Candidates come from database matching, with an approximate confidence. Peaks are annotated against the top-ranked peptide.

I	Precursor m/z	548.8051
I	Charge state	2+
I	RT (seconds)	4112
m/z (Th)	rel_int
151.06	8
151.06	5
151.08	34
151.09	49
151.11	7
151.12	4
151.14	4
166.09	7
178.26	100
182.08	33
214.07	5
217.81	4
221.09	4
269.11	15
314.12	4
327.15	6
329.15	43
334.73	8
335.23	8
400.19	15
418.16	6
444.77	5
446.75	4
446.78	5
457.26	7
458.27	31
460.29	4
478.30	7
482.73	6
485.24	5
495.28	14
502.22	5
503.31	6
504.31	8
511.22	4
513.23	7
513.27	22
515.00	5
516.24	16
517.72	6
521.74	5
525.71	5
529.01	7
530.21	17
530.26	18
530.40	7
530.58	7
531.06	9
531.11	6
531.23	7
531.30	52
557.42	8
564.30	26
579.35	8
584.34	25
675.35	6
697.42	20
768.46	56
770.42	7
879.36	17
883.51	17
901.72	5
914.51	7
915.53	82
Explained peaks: 182.08 is y1 | 329.15 is y2 | 400.19 is y3 | 458.27 is b8^2 | 513.27 is y4 | 584.34 is b5 | 697.42 is b6 | 768.46 is b7 | 915.53 is b8
Sequence: KVQDILAFY
Conf.: confident, 99%
PTMs: none
Formula: C53H81N11O14
Monoisotopic mass: 1095.5964 Da
Precursor error: -0.7 ppm
Share of listed intensity explained: 34%
Bonds covered: 4 of 8
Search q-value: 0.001
Measured neutral mass: 1095.596 Da
Residues the ladder does not order: K1-I5

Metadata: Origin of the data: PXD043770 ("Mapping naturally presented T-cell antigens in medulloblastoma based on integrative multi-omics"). The sample material stems from Homo sapiens. Sample conditions: material: brain tumor tissue; clinical group: medulloblastoma; extract: HLA class I immunoprecipitation (W6/32). Data were acquired on peptides that had not been treated with a protease. Fragmentation was carried out by CID, with Orbitrap Fusion Lumos as the instrument.